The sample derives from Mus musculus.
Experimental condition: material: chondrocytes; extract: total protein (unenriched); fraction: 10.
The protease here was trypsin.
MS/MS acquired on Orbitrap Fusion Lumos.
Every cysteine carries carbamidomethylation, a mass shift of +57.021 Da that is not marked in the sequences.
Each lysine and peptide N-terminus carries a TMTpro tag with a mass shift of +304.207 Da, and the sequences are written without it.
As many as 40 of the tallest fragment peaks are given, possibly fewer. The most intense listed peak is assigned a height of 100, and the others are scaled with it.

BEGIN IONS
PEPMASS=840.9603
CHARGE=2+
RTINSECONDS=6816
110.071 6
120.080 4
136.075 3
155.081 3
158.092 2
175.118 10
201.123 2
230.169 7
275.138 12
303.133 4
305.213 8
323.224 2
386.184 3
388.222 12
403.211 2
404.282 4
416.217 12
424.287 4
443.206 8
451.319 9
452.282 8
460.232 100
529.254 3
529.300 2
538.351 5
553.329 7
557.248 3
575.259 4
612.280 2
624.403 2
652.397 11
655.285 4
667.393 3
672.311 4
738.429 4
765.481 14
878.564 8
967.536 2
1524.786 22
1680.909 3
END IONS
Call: FTVLLMPN[Deamidated]GPMR
Estimated confidence: 99%
Molecular formula: C70[13C]7H126N16[15N]2O19S2
Monoisotopic mass: 1679.9064 Da
Share of listed intensity explained: 64%
Taxon: Mus musculus
Observed mass: 1679.906 Da
Residues whose order the peaks leave open: P10-M11
Peak assignments:
460.23,y4
765.48,b4
652.40,b3
175.12,y1
878.56,b5
443.21,y4-17
305.21,whole tag
452.28,b1
553.33,b2
575.26,y5
655.29,y6-17
120.08,imm. F
424.29,a1
672.31,y6
155.08,int. GP
1680.91,parent
386.18,y3-17
624.40,a3
158.09,y1-17
201.12,int. TV
403.21,y3